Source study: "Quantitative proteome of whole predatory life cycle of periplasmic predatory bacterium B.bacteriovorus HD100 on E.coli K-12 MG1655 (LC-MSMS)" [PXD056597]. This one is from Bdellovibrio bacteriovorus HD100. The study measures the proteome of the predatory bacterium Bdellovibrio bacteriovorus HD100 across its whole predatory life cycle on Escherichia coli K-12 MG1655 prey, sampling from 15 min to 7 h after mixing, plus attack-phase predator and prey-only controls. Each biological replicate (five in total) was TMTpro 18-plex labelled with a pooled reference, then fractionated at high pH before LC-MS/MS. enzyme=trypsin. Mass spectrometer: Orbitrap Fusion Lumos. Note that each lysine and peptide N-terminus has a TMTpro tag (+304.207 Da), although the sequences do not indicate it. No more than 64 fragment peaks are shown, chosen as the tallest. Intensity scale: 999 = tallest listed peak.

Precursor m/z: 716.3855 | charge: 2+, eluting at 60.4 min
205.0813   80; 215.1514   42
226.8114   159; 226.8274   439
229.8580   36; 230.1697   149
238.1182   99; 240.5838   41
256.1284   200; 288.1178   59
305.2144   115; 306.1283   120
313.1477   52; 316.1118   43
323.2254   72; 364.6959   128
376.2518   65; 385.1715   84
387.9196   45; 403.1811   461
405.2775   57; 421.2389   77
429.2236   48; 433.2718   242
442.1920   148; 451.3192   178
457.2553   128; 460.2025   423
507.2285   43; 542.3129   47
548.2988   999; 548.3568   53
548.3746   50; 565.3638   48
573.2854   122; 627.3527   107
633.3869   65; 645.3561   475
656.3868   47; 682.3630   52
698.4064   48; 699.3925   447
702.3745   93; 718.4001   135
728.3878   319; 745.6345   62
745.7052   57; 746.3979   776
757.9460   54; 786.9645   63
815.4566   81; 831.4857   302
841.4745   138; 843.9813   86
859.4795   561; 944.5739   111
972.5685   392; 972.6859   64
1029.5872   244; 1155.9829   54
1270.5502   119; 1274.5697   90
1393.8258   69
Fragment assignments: 205.0813 [y2] | 306.1283 [y3] | 403.1811 [y4] | 460.2025 [y5] | 573.2854 [y6] | 433.2718 [b1] | 548.2988 [b2] | 645.3561 [b3] | 746.3979 [b4] | 859.4795 [b5] | 972.5685 [b6] | 1029.5872 [b7] | 288.1178 [y3-H2O] | 385.1715 [y4-H2O] | 442.1920 [y5-H2O] | 728.3878 [b4-H2O] | 841.4745 [b5-H2O] | 405.2775 [a1] | 718.4001 [a4] | 831.4857 [a5] | 944.5739 [a6] | 238.1182 [internal GPT-H2O] | 256.1284 [internal GPT] | 313.1477 [internal GPTG] | 305.2144 [whole tag]
Best match: QDPTILGPTGE
Conf.: 0.99
Other contenders: -
Modified residues: only the fixed ones; Monoisotopic mass: 1430.7578 Da; Mass error: -0.9 ppm; Share of listed intensity explained: 65%; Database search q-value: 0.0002; Source protein: Uncharacterized protein (Bd0641, Q6MQ44); Residues whose order the peaks leave open: G10-E11